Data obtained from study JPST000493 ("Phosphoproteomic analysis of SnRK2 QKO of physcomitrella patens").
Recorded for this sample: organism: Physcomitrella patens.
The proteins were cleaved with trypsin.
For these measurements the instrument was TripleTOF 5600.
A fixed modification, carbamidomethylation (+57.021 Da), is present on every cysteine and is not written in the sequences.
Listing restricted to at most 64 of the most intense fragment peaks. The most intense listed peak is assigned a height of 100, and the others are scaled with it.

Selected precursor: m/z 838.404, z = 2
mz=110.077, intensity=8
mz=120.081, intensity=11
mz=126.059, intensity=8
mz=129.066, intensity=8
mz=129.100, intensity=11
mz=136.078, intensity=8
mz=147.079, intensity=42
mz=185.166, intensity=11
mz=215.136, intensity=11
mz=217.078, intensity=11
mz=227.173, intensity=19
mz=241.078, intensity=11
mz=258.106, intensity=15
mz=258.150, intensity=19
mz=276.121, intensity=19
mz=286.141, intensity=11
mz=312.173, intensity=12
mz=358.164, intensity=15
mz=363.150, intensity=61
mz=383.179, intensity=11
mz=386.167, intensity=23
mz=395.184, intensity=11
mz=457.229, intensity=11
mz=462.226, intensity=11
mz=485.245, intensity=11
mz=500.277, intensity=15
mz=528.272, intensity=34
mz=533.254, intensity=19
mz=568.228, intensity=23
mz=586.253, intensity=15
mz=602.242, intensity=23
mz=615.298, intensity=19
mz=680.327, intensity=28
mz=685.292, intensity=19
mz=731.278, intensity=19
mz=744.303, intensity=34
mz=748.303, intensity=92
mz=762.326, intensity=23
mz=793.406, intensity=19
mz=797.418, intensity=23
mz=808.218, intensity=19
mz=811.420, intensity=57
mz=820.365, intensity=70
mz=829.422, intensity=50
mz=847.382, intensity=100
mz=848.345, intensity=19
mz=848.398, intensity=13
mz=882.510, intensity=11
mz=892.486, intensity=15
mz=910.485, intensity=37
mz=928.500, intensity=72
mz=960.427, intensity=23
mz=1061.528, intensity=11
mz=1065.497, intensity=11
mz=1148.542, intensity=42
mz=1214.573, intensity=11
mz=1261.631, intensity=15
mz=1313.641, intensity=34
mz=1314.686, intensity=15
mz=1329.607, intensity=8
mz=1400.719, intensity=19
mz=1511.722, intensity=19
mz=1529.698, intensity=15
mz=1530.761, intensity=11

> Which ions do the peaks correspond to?
y1-H2O = 129.066, y1 = 147.079, y2-H2O = 258.106, a3 = 258.150, y2 = 276.121, b3 = 286.141, y3 = 363.150, internal VGND = 386.167, y4 = 462.226, b5 = 528.272, b6 = 615.298, y7-NH3 = 731.278, y7 = 748.303, b8-H2O = 811.420, b8 = 829.422, y8 = 847.382, b9-H2O = 910.485, b9 = 928.500, y10 = 1061.528, y11 = 1148.542, b12 = 1214.573, y12 = 1261.631, b13 = 1313.641, b15-H2O = 1511.722

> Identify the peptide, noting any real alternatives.
DGIELSTIVGNDVSEQ - almost certain

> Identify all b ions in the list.
b3, b5, b6, b8, b9, b12 and b13.

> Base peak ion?
The annotation at m/z 847.382 is y8, which stands for the last 8 residues (VGNDVSEQ), charge 1+.

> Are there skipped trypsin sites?
Count: 0.